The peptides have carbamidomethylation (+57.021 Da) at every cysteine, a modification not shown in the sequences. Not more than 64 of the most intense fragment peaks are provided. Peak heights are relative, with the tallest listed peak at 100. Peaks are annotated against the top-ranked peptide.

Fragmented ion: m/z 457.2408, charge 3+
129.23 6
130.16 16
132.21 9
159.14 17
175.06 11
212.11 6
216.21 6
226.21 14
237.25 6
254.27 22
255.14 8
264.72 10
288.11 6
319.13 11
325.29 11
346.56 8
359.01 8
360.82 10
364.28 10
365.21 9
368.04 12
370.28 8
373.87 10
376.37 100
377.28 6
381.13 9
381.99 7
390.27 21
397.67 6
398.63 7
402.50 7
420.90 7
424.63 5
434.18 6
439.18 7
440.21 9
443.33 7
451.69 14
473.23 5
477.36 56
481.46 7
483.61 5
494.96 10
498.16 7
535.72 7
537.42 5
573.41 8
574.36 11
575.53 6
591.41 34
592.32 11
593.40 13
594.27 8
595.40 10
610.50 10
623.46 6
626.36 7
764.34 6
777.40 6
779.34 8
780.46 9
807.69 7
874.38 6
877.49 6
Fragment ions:
a1	129.23
Imm-W	159.14
a2	226.21
b2-NH3	237.25
b2	254.27
y3	319.13
y4	376.37
y4 M+1	377.28
b7++	390.27
precursor-H2O+++	451.69
y5	477.36
y10++	494.96
y6-H2O	573.41
y6-NH3	574.36
y6	591.41
y6 M+1	592.32
b6	593.40
y7	777.40
Candidates:
1. RPKPGGWNTGGSR, 99%
Mods: none | Theoretical neutral mass: 1368.7011 Da | Precursor mass error: -0.4 ppm | Intensity explained: 50% | Cleavages seen: 7 of 12 | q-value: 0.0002 | From protein: Major prion protein (PRNP, P04156) | Residues: 25-37 | Protein's organism: Homo sapiens | Neutral mass: 1368.701 Da | Order not shown by the fragments: R1-P2, P4-G6, G11-R13

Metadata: Biological source: Homo sapiens. Experimental condition: material: cerebrospinal fluid; time: first demyelinating attack. The digesting enzyme was trypsin. Instrument used: Orbitrap Fusion. Expect fragment mass errors of up to 0.5 m/z.